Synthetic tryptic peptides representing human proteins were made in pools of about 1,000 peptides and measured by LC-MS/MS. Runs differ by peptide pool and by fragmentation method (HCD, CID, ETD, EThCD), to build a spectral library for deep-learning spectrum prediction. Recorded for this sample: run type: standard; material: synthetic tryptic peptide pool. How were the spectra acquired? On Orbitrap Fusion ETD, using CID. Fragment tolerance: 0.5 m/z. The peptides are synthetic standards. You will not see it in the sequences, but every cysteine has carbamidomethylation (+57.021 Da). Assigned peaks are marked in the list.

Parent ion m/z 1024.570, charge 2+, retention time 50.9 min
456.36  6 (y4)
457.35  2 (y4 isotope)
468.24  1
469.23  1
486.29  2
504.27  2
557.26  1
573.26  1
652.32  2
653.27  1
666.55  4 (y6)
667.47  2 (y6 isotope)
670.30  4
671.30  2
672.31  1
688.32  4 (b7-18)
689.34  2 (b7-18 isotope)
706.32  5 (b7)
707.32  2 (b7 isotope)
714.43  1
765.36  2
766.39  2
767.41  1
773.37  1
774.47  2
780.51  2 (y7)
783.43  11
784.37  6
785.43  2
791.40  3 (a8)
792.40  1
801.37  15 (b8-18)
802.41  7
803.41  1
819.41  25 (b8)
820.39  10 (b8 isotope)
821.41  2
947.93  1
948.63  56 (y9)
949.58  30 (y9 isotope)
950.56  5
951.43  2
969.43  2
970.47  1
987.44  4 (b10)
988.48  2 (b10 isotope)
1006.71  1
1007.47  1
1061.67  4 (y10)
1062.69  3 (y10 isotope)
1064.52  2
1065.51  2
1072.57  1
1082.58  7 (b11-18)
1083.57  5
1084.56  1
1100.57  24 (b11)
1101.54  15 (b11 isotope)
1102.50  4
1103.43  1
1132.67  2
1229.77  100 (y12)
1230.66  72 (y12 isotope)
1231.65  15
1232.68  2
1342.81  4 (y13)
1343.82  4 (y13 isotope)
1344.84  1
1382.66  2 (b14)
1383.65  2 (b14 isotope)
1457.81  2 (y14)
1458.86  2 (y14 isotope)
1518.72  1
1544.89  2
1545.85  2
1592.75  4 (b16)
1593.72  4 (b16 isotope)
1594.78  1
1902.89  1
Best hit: SSTDLSDIPALPANPIPVIK
Confidence: near certain
Modifications: none | Molecular formula: C92H154N22O30 | Calculated monoisotopic mass: 2047.1201 Da | Intensity explained: 79% | Backbone bonds with an ion: 8 of 19 | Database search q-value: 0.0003 | Precursor neutral mass: 2047.125 Da | Termini: one end was not made by the enzyme